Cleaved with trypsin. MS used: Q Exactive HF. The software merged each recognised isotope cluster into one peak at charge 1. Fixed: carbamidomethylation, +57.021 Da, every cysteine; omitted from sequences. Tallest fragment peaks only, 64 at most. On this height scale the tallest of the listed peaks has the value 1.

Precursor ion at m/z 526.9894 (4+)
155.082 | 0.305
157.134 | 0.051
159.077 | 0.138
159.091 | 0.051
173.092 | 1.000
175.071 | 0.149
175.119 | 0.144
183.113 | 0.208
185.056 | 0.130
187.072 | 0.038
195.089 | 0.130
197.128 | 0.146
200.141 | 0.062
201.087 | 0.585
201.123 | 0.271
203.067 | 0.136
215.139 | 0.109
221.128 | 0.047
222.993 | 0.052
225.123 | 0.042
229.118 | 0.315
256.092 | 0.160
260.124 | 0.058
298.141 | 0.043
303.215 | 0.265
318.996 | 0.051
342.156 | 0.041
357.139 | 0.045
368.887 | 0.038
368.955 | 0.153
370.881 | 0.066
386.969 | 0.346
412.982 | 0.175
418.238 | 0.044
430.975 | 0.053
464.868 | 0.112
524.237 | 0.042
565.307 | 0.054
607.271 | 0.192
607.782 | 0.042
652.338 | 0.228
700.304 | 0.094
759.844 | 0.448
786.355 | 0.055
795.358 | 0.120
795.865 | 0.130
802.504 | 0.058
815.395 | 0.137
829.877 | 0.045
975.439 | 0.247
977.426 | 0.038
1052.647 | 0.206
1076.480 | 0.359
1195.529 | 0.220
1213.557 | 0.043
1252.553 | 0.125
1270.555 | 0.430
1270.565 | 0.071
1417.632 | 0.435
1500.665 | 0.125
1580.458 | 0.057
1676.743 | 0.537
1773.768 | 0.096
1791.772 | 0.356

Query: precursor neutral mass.
Take the m/z, subtract 1.00728, multiply what remains by 4, and you get 2103.928 Da.

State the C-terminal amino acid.
That is lysine (K).

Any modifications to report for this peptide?
No modification to report.

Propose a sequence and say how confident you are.
AELDSATFGHTCYSFDRK (very high)

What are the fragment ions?
internal SA (159.077) | a2 (173.092) | internal DS-CO (175.071) | internal DS-H2O (185.056) | internal GH (195.089) | b2 (201.087) | internal LD-CO (201.123) | internal DS (203.067) | internal LD (229.118) | internal SAT (260.124) | y2 (303.215) | internal FGH (342.156) | y3 (418.238) | y4 (565.307) | y9++ (607.271) | y5 (652.338) | y11-H2O++ (700.304) | y12++ (759.844) | y13-H2O++ (786.355) | y13++ (795.358) | y13++ iso1 (795.865) | y6 (815.395) | y14-H2O++ (829.877) | y7 (975.439) | y8 (1076.480) | y9-H2O (1195.529) | y9 (1213.557) | y10-H2O (1252.553) | y10 (1270.565) | y11 (1417.632) | y12-H2O (1500.665) | y14 (1676.743) | y15-H2O (1773.768) | y15 (1791.772)